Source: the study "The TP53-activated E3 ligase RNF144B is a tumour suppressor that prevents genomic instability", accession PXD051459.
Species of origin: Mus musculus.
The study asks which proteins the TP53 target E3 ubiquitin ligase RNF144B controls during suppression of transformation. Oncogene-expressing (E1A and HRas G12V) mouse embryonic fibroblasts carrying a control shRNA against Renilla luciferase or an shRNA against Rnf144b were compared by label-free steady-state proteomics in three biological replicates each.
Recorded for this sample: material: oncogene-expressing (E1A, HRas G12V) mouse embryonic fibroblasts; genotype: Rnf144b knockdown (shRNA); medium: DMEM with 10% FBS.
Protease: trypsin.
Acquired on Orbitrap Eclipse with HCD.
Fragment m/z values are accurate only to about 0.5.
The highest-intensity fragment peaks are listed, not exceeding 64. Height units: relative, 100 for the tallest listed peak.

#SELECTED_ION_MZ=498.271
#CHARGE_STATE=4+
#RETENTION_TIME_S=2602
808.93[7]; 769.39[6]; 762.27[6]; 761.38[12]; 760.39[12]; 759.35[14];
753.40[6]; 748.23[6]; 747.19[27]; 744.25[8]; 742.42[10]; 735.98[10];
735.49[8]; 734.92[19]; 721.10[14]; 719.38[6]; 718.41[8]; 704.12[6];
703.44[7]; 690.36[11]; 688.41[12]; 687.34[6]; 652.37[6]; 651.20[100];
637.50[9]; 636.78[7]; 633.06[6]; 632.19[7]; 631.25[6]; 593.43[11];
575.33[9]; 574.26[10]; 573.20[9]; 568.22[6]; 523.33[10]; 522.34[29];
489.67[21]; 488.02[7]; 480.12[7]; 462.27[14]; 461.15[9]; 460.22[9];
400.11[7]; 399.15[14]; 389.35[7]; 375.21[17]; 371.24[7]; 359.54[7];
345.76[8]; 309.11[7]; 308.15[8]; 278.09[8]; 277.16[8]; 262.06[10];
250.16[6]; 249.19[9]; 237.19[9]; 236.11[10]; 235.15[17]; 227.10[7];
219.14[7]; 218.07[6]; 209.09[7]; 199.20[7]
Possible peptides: {"RNQVSYVRPAEPAFLSR": 0.99}
PTMs: none | Elemental formula: C88H140N28O25 | Monoisotopic mass: 1989.0544 Da | Explained intensity: 38% | Cleavages seen: 9 of 16 | Observed mass: 1989.055 Da | Residues the ladder does not order: R1-N2, Y6-E11, S16-R17
Interpreted peaks:
  262.06 y2
  371.24 a3
  375.21 y3
  399.15 b3
  522.34 y4
  523.33 y4 M+1
  574.26 y15+++
  593.43 y5
  651.20 b11++
  690.36 y6
  703.44 y12++
  734.92 b13++
  747.19 y13++